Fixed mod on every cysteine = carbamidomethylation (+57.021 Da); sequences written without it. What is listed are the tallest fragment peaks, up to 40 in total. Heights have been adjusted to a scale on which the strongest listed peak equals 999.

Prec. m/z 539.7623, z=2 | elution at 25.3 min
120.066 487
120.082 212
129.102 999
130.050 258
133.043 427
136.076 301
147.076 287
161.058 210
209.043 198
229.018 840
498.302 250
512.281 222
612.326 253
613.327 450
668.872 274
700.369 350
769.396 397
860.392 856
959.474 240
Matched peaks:
- y1, 120.066
- imm C(cam), 133.043
- b4, 498.302
- b5, 613.327
- b6, 700.369
- b7, 860.392
- b8, 959.474
Top hit: KQQLDSCVT
Confidence: 99%
Molecular formula: C43H75N13O17S | Precursor mass error: -2.2 ppm | Backbone bonds with an ion: 5 of 8 | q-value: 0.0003 | Protein: Protein FAM136A (FAM136A, Q96C01) | Location: 104-112 | Protein's organism: Homo sapiens

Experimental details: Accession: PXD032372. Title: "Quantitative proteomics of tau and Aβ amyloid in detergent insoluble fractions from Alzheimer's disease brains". The biological material was derived from Homo sapiens. The sample: material: frontal cortex; clinical group: Alzheimer's disease. Peptides were generated by digestion with Lys-N. For these measurements the instrument was Orbitrap Eclipse and fragmentation was done by HCD.